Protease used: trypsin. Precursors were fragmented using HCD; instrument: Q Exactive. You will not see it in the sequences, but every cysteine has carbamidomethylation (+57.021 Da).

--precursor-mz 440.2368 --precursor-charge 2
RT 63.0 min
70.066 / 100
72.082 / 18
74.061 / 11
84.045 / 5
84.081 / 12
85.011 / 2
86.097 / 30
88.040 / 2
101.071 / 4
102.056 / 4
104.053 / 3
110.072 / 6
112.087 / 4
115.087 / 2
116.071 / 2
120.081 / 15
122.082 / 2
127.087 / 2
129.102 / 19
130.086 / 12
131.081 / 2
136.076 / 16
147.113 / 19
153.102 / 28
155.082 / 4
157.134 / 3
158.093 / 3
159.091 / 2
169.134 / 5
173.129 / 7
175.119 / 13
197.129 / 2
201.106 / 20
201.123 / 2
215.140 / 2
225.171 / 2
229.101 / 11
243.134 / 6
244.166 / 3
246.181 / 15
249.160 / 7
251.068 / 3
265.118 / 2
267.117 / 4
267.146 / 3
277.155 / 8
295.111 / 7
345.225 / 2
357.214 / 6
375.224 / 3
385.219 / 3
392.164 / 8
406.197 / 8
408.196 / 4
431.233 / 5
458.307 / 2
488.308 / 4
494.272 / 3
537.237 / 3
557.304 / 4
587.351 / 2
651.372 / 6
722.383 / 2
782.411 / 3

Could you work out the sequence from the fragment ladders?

The precursor ion (m/z 440.2368, charge 2+) has a neutral mass of 878.459 Da.

y series, reading in from the C-terminus, initial value water plus a proton (19.018):
y1 147.113: +128.095 = K
y2 246.181: +99.068 = V
y3 375.224: +129.043 = E
y4 488.308: +113.084 = L/I
y6 782.411: +294.103 = possibly F + M(+15.99), or M + Y (order not shown)
Delta (MH+ - last y): 97.06 = P

Reading, N- to C-terminus: P[294.103 Da]LEVK (unresolved stretches are given as masses). Each L may be isoleucine.

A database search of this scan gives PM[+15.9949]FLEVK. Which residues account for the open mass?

294.103: M[+15.9949]F, 294.104 by calculation
The whole peptide comes to 878.457 Da, against 878.459 measured.

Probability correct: 98%
Fragment matches: y(1) at 147.113, y(2) at 246.181, y(3) at 375.224, y(4) at 488.308, y(6) at 782.411, b(3) at 392.164, y(1)-H2O at 129.102, y(1)-NH3 at 130.086, y(3)-H2O at 357.214, precursor-H2O++ at 431.233, internal-LE-CO at 215.140, internal-LE at 243.134, internal-M[+15.9949]F-CO at 267.117, internal-M[+15.9949]F at 295.111, internal-M[+15.9949]FL at 408.196, internal-M[+15.9949]FLE at 537.237, immonium P at 70.066, immonium V at 72.082, immonium E-H2O at 84.045, immonium K-NH3 at 84.081, immonium L/I at 86.097, immonium E at 102.056, immonium M at 104.053, immonium F at 120.081